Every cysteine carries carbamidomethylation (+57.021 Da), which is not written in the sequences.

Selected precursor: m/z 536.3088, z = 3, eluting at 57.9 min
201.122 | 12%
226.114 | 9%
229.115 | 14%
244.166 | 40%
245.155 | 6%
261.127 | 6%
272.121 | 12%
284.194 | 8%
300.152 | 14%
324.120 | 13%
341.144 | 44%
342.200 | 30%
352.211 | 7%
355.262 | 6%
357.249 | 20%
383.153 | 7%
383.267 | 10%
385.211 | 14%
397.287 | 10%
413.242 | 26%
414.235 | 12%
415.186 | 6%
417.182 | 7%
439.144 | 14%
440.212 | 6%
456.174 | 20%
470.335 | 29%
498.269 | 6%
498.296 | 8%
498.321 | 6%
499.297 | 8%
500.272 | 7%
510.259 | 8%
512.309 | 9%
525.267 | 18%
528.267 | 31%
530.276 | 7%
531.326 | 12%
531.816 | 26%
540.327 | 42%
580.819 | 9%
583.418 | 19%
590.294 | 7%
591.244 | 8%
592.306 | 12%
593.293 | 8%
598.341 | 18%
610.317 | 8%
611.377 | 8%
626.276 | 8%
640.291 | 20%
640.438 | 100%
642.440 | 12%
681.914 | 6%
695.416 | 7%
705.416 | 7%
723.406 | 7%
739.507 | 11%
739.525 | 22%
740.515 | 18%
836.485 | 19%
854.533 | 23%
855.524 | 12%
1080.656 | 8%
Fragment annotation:
y2 +PK: 244.17
y3 +L: 357.25
y4 +L: 470.34
y5 +L: 583.42
y6 +G: 640.44
y7 +V: 739.51
y8 +D: 854.53
y10(2+) +PQ: 540.33
b2 +DL: 229.12
b3 +L: 342.20
b4 +A: 413.24
b5 +D: 528.27
y10-18(2+): 531.33
y10-17(2+): 531.82
b5-18: 510.26
a2: 201.12
a5: 500.27
DVG internal: 272.12
GLL internal: 284.19
DPQ internal: 341.14
VGLL internal: 383.27
PQDV internal: 440.21
DPQD internal: 456.17
PQDVGL internal: 610.32
Best hit: DLLADPQDVGLLLPK
Estimated confidence: very high
Runners-up: none close
Modifications: none
Precursor error: +4.2 ppm
Share of listed intensity explained: 58%
Cleavages seen: 11 of 14
Species: Homo sapiens
Precursor neutral mass: 1605.905 Da
Order taken from the database: D1-L2, P6-Q7, P14-K15

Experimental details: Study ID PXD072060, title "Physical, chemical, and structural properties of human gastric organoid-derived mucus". The study's record names Homo sapiens and Sus scrofa domesticus. Cleaved with trypsin. Instrument used: Bruker Daltonics timsTOF series.